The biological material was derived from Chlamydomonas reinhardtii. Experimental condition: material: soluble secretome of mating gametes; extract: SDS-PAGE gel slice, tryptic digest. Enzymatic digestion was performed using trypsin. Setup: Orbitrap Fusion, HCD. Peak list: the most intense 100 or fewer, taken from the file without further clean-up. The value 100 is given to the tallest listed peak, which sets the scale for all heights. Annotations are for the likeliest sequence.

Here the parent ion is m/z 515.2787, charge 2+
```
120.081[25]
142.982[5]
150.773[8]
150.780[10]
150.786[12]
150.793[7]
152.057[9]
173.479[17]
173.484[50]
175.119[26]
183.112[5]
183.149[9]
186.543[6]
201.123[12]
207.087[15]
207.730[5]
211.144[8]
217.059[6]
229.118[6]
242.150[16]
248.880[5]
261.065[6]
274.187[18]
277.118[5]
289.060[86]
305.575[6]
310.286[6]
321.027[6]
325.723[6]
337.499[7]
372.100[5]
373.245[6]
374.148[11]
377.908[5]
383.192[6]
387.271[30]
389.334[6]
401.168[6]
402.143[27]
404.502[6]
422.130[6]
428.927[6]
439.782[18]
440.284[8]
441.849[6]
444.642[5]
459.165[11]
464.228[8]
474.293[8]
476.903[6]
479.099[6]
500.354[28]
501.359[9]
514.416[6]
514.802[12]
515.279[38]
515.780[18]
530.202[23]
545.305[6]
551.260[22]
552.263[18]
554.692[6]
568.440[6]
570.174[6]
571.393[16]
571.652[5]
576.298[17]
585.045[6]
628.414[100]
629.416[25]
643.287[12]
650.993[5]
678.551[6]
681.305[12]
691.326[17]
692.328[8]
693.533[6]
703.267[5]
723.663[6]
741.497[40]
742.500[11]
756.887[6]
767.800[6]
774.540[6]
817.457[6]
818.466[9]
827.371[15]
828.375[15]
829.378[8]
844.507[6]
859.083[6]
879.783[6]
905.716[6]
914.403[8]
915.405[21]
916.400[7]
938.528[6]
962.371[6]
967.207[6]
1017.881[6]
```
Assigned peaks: y1 175.119, int(LGA) 242.150, a2 261.065, y2 274.187, b2 289.060, a3 374.148, y3 387.271, b3 402.143, y8++ 439.782, y8++ M+1 440.284, b4 459.165, y4 500.354, y4 M+1 501.359, parent++ 515.279, parent++ M+1 515.780, b5 530.202, y5 571.393, y6 628.414, y6 M+1 629.416, b6 643.287, y7 741.497, y7 M+1 742.500
Ranked matches: {"C(+47.98)HLGAIIVR": "strong"}
Modifications: trioxidation on C1; Monoisotopic mass: 1028.5437 Da; Error: -0.8 ppm; Cleavages seen: 8 of 8; Protein: Carbamoyl phosphate synthase arginine-specific small chain (CHLRE_06g308500v5, A8IMN5); Location: 153-161; Precursor neutral mass: 1028.543 Da